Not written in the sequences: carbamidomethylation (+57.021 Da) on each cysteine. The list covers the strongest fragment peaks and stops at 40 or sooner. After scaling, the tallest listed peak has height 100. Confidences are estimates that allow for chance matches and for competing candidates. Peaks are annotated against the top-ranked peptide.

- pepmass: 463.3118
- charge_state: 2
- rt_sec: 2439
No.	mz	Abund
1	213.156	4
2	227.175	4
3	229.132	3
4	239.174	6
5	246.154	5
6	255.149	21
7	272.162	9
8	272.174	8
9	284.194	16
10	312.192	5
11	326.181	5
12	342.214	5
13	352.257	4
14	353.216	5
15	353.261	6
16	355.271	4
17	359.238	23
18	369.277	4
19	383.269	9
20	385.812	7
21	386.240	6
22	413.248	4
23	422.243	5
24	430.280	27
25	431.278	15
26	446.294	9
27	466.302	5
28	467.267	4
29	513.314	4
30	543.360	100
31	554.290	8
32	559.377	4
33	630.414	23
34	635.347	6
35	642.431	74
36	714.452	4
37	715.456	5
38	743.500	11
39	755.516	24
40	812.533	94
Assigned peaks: y2 +AR 246.154; y3 +L 359.238; y4 +A 430.280; y5 +L 543.360; y6 +V 642.431; y7 +L 755.516; y8 +G 812.533; b3 +IGL 284.194; b4 +V 383.269; y2-NH3 229.132; y3-NH3 342.214; y4-NH3 413.248; a4 355.271
Top candidate: IGLVLALAR
Estimated probability: 0.99
Runners-up: nothing close
Matched intensity: 67%
Cleavages seen: 7 of 8
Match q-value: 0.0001
Protein: Peptidoglycan glycosyltransferase MrdB (rodA, A0A0H3C9W3)
Location: 126-134
Organism: Caulobacter vibrioides
Precursor neutral mass: 924.609 Da
Order not fixed by the main ion series: A8-R9

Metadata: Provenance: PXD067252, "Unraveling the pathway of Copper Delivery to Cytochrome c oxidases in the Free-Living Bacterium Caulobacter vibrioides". Organism: Caulobacter vibrioides NA1000. Sample details: strain: NA1000; material: whole cells. Proteins were proteolysed with trypsin. The instrument was timsTOF Pro.